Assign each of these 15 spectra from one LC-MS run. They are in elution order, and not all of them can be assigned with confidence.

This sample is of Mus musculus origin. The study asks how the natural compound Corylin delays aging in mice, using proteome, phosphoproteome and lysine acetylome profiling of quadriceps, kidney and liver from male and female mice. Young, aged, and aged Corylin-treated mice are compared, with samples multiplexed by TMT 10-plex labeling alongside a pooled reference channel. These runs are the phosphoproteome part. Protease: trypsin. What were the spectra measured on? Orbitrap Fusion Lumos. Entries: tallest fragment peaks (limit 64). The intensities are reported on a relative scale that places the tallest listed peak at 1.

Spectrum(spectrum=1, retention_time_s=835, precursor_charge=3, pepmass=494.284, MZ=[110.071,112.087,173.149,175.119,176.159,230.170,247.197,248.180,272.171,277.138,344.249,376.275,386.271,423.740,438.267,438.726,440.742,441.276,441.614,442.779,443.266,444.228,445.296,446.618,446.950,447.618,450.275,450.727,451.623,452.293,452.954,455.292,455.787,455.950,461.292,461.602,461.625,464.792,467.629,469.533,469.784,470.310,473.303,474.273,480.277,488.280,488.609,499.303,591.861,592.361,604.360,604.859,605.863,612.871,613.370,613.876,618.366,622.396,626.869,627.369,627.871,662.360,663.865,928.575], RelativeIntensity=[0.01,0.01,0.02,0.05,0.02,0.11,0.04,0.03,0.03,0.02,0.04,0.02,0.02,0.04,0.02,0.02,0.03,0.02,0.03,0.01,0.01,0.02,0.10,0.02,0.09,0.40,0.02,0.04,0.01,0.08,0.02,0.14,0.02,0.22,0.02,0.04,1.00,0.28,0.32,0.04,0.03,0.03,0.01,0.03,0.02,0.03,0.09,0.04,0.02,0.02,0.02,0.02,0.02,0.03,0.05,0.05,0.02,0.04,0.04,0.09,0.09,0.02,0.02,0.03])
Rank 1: no reliable match
Observed mass: 1479.830 Da

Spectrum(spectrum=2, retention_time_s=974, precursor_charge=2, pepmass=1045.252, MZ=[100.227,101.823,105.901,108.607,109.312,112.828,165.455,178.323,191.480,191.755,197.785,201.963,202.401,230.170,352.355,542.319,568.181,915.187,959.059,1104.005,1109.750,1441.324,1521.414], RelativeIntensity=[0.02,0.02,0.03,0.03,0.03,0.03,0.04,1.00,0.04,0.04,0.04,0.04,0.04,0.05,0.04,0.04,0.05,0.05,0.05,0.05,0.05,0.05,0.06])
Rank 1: no peptide assigned
Observed mass: 2088.489 Da

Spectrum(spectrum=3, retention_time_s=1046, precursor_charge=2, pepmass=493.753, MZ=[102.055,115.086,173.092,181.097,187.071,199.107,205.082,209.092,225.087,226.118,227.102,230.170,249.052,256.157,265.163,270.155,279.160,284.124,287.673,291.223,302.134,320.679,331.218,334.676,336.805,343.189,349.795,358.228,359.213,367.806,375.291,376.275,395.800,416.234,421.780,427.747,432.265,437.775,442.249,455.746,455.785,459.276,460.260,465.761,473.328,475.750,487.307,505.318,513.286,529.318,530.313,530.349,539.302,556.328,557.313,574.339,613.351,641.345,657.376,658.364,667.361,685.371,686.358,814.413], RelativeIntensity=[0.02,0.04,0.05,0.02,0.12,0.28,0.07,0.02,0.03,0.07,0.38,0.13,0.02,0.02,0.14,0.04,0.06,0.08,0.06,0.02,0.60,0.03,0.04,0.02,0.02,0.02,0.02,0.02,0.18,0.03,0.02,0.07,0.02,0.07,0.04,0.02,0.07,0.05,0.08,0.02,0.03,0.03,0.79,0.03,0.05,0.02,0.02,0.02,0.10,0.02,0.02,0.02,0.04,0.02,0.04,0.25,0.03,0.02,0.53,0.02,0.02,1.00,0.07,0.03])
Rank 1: [Acetyl]-MPWAAGRR - very low
Observed mass: 985.491 Da
Fragment ions: y2 331.22, y4-NH3 442.25, y4 459.28, y5-NH3 513.29, y5 530.31

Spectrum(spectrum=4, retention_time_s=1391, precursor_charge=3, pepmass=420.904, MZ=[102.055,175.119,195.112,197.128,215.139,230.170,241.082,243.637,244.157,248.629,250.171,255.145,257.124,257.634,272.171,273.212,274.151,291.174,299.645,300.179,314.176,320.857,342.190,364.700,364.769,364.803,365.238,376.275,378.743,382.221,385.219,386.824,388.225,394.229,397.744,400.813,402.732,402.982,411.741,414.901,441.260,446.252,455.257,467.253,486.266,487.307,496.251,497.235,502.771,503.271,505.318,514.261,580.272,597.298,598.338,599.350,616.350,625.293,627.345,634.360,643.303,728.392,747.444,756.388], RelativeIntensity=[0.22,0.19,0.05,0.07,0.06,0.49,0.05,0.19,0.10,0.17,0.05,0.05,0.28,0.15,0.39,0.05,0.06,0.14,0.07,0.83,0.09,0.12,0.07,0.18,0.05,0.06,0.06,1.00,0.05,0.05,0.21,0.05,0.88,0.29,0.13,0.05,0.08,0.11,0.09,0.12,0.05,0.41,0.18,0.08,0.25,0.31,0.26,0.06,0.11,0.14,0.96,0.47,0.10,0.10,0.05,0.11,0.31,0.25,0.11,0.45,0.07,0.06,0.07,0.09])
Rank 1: unidentified
Observed mass: 1259.690 Da

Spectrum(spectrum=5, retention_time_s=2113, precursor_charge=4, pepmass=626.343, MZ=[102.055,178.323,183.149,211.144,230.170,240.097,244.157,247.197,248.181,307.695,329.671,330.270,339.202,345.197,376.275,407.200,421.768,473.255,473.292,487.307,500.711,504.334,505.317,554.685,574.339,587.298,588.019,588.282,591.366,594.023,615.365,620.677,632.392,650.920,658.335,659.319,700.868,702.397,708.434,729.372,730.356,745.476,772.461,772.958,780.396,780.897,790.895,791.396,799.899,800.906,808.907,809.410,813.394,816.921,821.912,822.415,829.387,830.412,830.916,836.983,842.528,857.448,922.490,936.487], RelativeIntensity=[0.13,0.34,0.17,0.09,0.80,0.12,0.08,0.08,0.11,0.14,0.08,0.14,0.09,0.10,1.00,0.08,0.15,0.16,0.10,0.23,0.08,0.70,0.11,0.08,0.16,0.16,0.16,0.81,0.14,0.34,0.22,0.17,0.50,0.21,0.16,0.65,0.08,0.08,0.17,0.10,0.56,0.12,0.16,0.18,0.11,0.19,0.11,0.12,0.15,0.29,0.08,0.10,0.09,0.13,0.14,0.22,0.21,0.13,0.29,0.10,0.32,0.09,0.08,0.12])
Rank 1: not identified
Observed mass: 2501.343 Da

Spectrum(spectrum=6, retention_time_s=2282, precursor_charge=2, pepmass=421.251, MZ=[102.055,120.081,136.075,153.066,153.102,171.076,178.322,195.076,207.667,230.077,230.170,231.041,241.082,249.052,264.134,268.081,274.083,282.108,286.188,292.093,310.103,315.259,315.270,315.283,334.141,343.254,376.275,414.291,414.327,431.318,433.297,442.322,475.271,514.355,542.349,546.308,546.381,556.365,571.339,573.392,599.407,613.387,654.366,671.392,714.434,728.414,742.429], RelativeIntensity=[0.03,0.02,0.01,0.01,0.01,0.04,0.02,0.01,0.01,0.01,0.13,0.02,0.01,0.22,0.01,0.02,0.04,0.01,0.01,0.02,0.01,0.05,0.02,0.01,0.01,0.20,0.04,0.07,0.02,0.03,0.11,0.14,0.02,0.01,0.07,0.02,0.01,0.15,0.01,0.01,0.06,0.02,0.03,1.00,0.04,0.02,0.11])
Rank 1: no confident match
Observed mass: 840.487 Da

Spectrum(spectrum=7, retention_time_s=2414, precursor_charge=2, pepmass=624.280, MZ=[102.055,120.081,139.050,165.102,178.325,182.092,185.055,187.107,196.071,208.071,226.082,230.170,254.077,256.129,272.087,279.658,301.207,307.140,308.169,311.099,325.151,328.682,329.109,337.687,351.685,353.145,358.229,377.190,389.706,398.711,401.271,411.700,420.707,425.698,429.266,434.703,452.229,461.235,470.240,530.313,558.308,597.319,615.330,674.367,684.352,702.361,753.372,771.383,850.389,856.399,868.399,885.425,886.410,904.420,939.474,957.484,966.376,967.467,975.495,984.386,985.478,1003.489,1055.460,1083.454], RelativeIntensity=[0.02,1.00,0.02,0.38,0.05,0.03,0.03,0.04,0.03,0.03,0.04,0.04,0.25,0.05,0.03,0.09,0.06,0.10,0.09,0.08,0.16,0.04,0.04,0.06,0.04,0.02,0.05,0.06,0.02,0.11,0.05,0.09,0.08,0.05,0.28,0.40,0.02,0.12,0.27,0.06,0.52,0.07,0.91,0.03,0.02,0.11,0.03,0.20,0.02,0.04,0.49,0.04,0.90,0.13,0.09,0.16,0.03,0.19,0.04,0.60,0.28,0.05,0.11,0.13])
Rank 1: unidentified
Observed mass: 1246.545 Da

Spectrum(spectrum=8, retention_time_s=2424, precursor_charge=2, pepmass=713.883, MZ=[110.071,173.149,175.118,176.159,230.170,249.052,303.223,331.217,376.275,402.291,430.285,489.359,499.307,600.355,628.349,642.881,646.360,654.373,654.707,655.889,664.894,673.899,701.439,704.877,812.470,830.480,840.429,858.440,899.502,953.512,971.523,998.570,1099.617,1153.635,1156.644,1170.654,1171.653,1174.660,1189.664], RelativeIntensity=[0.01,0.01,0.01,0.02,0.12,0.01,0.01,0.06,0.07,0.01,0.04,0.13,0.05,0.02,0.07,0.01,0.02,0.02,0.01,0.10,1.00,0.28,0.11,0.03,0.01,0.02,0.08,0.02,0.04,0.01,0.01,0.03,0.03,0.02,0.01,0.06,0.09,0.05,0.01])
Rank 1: [TMT6plex]-VTDT[Phospho]PEVK[TMT6plex] - low
Observed mass: 1425.751 Da
Fragment ions: tag ion 230.17, y1 376.28, a2 402.29, b2 430.29, b4-H3PO4 628.35, parent-H3PO4++ 664.89, y4 701.44, parent-H2O++ 704.88, y6-H3PO4 899.50, b7-H3PO4 953.51

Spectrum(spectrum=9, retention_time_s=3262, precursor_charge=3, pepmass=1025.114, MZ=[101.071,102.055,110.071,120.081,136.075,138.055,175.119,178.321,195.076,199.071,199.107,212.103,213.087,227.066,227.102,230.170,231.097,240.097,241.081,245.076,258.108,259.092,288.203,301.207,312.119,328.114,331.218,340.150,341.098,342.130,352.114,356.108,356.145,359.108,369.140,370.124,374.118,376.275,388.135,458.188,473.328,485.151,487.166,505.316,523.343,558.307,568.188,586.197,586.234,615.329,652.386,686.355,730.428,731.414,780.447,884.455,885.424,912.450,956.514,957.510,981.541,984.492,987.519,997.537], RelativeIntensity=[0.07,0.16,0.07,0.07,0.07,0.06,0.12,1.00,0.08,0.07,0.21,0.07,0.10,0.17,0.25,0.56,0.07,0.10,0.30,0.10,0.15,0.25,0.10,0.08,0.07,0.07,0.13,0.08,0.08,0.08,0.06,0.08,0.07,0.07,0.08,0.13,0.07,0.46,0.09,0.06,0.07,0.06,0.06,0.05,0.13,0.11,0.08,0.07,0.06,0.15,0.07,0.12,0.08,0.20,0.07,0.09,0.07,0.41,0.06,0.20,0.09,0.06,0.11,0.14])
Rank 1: no reliable match
Observed mass: 3072.320 Da

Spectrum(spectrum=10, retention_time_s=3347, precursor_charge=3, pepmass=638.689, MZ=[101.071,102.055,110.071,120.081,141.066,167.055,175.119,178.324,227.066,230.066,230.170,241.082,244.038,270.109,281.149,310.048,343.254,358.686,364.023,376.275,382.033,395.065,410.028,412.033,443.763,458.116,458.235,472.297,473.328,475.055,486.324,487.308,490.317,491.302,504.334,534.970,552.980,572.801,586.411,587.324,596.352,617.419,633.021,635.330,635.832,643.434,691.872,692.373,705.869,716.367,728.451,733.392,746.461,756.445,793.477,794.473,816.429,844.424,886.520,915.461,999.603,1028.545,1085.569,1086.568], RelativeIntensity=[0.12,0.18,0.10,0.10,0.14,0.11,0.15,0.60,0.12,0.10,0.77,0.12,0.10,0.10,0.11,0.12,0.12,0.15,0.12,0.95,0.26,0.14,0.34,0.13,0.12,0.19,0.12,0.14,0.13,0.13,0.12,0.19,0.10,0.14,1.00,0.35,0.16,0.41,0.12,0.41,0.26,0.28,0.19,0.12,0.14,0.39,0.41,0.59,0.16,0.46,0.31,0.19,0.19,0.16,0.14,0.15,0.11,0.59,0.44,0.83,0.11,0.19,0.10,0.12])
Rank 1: no reliable match
Observed mass: 1913.045 Da

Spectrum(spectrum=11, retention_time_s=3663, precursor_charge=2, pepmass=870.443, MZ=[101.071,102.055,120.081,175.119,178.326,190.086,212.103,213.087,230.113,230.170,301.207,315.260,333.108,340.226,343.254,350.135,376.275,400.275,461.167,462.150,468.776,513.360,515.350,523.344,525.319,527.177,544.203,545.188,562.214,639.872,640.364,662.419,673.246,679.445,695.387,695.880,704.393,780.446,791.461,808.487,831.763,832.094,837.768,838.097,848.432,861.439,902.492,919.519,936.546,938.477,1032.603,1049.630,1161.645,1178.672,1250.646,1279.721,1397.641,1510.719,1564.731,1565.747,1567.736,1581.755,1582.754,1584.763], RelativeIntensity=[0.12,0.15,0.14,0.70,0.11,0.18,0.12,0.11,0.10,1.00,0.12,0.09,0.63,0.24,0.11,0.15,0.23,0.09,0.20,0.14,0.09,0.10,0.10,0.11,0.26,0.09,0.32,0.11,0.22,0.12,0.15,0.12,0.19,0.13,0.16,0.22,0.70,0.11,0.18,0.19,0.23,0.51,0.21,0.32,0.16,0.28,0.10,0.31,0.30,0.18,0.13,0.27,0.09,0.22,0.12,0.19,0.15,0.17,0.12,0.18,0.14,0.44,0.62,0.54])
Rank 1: [TMT6plex]-LGIS[Phospho]S[Phospho]LQEFK[TMT6plex] - medium
Observed mass: 1738.871 Da
Fragment ions: Q immonium 101.07, E immonium 102.06, F immonium 120.08, tag ion 230.17, a1 315.26, b1 343.25, y1 376.28, b2 400.28, b3 513.36, y2 523.34, y4 780.45, parent-H2O++ 861.44, y9 1397.64

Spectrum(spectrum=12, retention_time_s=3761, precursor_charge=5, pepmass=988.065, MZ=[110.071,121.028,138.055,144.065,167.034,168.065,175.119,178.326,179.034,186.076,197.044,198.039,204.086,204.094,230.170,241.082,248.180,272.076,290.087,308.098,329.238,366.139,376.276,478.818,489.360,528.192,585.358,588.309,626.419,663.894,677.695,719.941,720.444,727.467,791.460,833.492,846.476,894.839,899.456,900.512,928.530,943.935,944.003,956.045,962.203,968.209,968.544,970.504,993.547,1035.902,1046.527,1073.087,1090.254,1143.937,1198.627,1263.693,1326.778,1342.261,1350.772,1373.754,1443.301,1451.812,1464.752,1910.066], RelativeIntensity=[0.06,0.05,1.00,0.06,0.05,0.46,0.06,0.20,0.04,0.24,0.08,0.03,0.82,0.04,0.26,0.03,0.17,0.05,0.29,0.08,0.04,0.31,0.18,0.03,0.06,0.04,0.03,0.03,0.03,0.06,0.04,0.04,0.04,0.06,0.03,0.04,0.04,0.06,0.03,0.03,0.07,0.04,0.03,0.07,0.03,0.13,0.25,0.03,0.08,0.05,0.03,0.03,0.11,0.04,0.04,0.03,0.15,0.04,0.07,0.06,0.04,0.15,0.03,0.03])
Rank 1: unknown
Observed mass: 4935.289 Da

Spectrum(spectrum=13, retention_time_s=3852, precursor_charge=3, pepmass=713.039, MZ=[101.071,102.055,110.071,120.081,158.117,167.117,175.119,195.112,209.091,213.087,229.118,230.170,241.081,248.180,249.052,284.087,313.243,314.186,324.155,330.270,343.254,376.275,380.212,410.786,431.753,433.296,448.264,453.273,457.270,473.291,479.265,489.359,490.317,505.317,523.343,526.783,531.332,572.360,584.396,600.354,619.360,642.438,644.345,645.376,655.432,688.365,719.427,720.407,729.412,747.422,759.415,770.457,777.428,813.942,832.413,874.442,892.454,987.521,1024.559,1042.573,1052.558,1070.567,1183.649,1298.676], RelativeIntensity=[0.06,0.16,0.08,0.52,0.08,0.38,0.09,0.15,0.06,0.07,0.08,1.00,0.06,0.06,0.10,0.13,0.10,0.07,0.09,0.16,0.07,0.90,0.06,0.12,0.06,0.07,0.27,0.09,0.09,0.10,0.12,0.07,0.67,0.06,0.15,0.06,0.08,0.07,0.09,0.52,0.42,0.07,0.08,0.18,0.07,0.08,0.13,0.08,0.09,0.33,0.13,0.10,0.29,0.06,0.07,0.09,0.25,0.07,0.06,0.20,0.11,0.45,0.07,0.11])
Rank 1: unassigned
Observed mass: 2136.095 Da

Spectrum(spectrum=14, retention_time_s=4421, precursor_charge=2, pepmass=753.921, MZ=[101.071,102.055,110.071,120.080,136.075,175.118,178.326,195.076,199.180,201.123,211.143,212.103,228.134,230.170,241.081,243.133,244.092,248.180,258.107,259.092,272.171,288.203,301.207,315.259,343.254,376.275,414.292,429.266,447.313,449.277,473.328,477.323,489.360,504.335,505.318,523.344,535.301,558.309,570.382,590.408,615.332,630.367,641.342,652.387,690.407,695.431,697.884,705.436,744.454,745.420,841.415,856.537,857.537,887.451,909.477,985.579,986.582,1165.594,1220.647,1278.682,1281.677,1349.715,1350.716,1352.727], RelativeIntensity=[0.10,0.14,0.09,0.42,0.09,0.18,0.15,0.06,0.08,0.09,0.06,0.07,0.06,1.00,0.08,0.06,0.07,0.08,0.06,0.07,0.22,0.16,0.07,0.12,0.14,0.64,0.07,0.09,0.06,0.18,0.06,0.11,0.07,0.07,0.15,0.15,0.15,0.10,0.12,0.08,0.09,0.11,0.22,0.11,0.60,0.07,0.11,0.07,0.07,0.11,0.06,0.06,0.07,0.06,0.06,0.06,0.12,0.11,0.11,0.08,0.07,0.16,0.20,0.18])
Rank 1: no confident match
Observed mass: 1505.827 Da

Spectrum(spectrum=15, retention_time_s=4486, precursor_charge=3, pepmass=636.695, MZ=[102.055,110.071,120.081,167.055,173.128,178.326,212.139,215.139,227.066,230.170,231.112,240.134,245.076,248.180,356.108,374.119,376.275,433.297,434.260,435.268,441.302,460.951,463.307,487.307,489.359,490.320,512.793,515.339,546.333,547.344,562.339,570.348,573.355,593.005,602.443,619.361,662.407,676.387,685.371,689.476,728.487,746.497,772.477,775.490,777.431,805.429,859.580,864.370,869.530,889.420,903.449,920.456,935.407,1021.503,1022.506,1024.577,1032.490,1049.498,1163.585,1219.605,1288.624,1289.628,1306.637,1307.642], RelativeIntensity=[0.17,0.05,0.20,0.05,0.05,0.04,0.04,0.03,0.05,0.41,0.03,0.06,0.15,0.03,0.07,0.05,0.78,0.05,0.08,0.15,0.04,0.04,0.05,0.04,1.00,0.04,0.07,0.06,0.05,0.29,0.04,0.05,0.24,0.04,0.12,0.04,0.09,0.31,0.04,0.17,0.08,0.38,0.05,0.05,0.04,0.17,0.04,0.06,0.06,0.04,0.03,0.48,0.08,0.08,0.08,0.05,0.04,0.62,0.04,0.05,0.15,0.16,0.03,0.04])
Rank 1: no peptide assigned
Observed mass: 1907.063 Da